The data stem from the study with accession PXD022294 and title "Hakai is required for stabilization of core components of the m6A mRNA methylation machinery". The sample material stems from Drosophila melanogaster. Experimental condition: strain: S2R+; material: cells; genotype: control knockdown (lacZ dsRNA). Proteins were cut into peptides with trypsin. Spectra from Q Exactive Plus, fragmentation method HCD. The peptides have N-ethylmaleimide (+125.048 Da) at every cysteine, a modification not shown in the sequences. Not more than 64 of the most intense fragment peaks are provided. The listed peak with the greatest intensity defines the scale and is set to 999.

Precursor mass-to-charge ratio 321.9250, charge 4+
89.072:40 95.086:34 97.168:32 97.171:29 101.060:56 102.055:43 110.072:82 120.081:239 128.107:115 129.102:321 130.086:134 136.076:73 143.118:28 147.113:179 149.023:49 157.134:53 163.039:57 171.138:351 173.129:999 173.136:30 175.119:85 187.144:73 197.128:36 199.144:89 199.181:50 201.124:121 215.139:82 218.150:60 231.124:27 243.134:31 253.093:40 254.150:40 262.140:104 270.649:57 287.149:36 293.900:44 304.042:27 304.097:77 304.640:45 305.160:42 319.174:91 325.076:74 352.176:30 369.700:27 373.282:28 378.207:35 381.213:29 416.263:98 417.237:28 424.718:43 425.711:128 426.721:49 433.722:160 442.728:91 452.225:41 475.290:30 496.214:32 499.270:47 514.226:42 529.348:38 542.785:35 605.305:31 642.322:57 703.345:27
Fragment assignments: y1 at 147.113; y2 at 262.140; y4 at 514.226; y5 at 642.322; y6^2 at 378.207; y7^2 at 442.728; y8^2 at 499.270; y9^2 at 542.785; b2 at 201.124; y1-18 at 129.102; y1-17 at 130.086; y4-18 at 496.214; y7-18^2 at 433.722; a2 at 173.129; Imm-E at 102.055; Imm-H at 110.072
Interpretation: SISIEIKHDDK
Conf.: almost certain
Elemental formula: C55H93N15O20
Monoisotopic mass: 1283.6721 Da
Precursor error: -1.0 ppm
Cleavages seen: 8 of 10
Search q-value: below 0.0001
Protein match: Secretory 24CD, isoform C (Sec24CD, M9PC99)
Observed mass: 1283.671 Da
Order not shown by the fragments: S1-I2, H8-D9